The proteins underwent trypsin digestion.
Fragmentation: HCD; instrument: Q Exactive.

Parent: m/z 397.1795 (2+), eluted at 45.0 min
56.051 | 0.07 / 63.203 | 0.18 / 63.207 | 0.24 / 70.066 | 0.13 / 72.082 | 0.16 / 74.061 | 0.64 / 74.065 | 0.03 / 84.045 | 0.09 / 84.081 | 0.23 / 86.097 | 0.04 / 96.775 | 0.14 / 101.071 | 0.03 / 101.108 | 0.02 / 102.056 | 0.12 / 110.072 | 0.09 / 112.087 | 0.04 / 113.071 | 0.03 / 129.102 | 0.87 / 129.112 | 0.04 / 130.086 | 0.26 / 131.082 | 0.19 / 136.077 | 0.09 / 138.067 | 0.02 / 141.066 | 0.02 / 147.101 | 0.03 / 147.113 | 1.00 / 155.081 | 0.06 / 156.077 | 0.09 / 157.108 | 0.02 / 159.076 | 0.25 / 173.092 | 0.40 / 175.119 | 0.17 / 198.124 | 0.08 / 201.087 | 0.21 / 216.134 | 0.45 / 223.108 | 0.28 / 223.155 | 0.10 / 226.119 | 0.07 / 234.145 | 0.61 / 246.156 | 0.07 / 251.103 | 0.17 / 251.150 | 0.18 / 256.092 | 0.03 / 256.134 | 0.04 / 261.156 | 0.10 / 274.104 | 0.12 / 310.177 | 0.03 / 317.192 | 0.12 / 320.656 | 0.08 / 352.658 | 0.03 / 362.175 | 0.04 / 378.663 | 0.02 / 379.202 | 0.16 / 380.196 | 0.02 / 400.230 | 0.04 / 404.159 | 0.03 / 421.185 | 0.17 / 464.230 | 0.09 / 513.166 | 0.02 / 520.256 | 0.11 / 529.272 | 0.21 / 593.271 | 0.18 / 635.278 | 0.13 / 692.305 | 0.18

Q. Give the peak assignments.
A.
imm V: 72.082
a1: 74.061
imm K-NH3: 84.081
imm K: 101.108
y1-H2O: 129.102
y1-NH3: 130.086
a2: 131.082
b2-H2O: 141.066
y1: 147.113
b2: 159.076
b3-H2O: 256.092
y2: 261.156
b3: 274.104
y3-NH3: 404.159
y3: 421.185
y4: 520.256
y5: 635.278
y6: 692.305

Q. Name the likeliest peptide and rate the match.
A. TGDVC[Carbamidomethyl]NK
Match probability: 0.99

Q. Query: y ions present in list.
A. y1, y2, y3, y4, y5 and y6.

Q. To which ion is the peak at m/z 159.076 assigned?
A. The peak at m/z 159.076 is the ion b2, which here means the first 2 residues (TG), charge 1+.

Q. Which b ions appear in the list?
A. b2 and b3.

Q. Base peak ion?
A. The annotation at m/z 147.113 is y1, which stands for the last residue (K), charge 1+.